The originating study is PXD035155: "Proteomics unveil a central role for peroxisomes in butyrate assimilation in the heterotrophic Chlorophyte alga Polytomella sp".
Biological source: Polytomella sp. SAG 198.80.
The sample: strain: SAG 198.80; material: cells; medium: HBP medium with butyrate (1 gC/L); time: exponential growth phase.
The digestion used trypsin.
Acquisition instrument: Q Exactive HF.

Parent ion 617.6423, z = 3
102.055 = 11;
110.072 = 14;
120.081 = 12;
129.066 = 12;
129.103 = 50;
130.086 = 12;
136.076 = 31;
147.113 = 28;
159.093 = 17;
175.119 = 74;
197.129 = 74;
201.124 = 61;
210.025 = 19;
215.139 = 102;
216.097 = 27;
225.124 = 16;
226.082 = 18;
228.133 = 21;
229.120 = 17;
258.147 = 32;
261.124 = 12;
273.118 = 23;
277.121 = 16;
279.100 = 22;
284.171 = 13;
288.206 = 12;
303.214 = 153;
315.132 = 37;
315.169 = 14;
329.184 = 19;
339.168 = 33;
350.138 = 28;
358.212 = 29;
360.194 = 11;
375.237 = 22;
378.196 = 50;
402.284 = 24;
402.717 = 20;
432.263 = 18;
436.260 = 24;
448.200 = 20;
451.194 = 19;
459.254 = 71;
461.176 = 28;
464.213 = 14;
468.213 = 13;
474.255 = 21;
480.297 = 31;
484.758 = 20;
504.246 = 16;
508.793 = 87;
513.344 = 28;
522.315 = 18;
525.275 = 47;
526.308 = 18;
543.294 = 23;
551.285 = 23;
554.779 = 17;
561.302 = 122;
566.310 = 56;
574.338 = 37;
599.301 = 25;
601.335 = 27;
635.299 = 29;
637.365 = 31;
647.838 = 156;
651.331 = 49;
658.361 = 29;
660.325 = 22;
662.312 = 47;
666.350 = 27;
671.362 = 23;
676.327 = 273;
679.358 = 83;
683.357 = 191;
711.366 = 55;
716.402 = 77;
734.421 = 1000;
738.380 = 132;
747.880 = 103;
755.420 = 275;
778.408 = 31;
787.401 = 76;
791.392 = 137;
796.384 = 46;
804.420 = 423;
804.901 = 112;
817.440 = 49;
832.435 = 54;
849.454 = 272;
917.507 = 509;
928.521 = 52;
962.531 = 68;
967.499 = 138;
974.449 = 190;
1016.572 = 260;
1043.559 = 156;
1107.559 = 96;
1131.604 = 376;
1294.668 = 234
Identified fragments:
175.119	y1
303.214	y2
432.263	y3
561.302	y4
676.327	y5
804.420	y6
402.717	y6 2+
917.507	y7
459.254	y7 2+
1016.572	y8
508.793	y8 2+
1131.604	y9
566.310	y9 2+
1294.668	y10
647.838	y10 2+
683.357	y11 2+
747.880	y12 2+
804.901	y13 2+
543.294	y4-H2O
787.401	y6-NH3
796.384	y13-NH3 2+
225.124	b2-H2O
339.168	b3-H2O
468.213	b4-H2O
102.055	a1
215.139	a2
329.184	a3
228.133	internal IN
258.147	internal EK
279.100	internal YD
315.132	internal NEA
350.138	internal AYD
136.076	immonium Y
Match: EINEAYDVLKDEEKR
Probability correct: 99%
PTMs: none
Elemental formula: C79H127N21O30
Calculated monoisotopic mass: 1849.9058 Da
Mass error: -0.4 ppm
Share of listed intensity explained: 47%
Cleavages seen: 13 of 14
From protein: Uncharacterized protein (PPAR00522_LOCUS21770, A0A7S0VLS2)
Location: 77-91